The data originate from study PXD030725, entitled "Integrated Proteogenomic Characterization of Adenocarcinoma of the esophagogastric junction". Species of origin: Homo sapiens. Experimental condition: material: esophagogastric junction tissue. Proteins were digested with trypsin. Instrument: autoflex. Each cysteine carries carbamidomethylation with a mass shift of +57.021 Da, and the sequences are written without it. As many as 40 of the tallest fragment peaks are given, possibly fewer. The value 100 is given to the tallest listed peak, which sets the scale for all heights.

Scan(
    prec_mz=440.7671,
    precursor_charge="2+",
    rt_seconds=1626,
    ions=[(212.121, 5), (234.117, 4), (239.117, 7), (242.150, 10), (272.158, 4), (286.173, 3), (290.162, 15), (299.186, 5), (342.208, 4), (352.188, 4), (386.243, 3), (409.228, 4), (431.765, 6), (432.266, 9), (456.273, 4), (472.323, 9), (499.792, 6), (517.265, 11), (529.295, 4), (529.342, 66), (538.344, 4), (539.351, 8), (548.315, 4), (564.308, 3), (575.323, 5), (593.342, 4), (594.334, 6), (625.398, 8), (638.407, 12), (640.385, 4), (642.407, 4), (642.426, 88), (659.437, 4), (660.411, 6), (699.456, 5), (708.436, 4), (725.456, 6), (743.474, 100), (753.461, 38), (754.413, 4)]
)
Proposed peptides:
  HTLGLALR (confidence 99%)
Modified residues: none; Calculated mass: 879.5290 Da; Precursor error: -10.7 ppm; Cleavages seen: 5 of 7; Precursor neutral mass: 879.520 Da
Peaks accounted for:
472.323 → y4
529.342 → y5
642.426 → y6
743.474 → y7
239.117 → b2
409.228 → b4
593.342 → b6
342.208 → y3-NH3
625.398 → y6-NH3
725.456 → y7-H2O
575.323 → b6-H2O
431.765 → parent-H2O++
432.266 → parent-NH3++
242.150 → internal GLA
272.158 → internal TLG